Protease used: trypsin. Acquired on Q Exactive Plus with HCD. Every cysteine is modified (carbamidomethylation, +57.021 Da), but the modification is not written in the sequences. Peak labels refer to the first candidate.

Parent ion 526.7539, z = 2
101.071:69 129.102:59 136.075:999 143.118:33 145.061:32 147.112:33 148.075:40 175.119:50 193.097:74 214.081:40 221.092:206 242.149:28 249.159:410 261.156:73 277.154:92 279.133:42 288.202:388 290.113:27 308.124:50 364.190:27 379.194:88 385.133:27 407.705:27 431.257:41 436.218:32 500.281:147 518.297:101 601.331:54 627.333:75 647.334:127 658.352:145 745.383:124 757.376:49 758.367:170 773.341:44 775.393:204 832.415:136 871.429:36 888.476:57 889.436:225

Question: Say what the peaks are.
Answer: y1 (175.119), y2 (288.202), y4 (500.281), y5 (601.331), y6 (658.352), y7 (745.383), y8 (832.415), y9 (889.436), b2 (221.092), b3 (308.124), y7-H2O^2 (364.190), y8-H2O^2 (407.705), y9-H2O (871.429), y9-H2O^2 (436.218), b3-H2O (290.113), a2 (193.097), internal GS (145.061), imm. Y (136.075)

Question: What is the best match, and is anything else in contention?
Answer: YGSSGTPDIR [0.99]
Another precursor seems to contribute: YLQESGLNK [z=2] - y1 (147.112), y2 (261.156), b2 (277.154), y4 (431.257), y5 (518.297), y6 (647.334), y7 (775.393), y8 (888.476)